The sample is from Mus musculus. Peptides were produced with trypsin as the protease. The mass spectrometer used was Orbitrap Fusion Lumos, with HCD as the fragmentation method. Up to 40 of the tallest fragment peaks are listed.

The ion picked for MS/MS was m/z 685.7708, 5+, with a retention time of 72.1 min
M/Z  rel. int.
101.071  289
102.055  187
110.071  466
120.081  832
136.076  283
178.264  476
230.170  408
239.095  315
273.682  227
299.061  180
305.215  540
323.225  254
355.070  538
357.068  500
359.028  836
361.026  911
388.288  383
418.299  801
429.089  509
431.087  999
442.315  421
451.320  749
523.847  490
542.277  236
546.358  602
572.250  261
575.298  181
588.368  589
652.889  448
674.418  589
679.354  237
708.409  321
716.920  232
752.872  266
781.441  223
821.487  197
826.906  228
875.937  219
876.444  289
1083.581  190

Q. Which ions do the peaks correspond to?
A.
451.320  y1 +K(tmtpro)
442.315  y2 2+ +K(tmtpro)
523.847  y3 2+ +Y
588.368  y4 2+ +E
652.889  y5 2+ +E
716.920  y6 2+ +Q
781.441  y7 2+ +E
418.299  b1 +(tmtpro)-L
546.358  b2 +Q
674.418  b3 +Q
821.487  b4 +F
1083.581  b6 +FN(deam)
679.354  b8 2+ +HH
752.872  b9 2+ +M(ox)
875.937  b11 2+ +FV
708.409  y6-NH3 2+
101.071  immonium Q
102.055  immonium E
110.071  immonium H
120.081  immonium F
136.076  immonium Y
305.215  tag ion
876.444  b11 2+ 13C

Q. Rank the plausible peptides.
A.
1. (tmtpro)-LQQFFN(deam)HHM(ox)FVLEQEEYK(tmtpro)K(tmtpro) (prob. 0.95)

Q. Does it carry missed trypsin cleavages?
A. 1, C-terminal to K18.

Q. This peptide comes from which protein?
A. Myosin-2 (Myh2, G3UW82), residues 488 to 506 (not unique: other genes encoding it, 7).

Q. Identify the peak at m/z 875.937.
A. The m/z 875.937 peak is b11 2+, meaning the first 11 residues (LQQFFNHHMFV), charge 2+.

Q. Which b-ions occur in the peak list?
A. b1, b2, b3, b4, b6, b8, b9 and b11.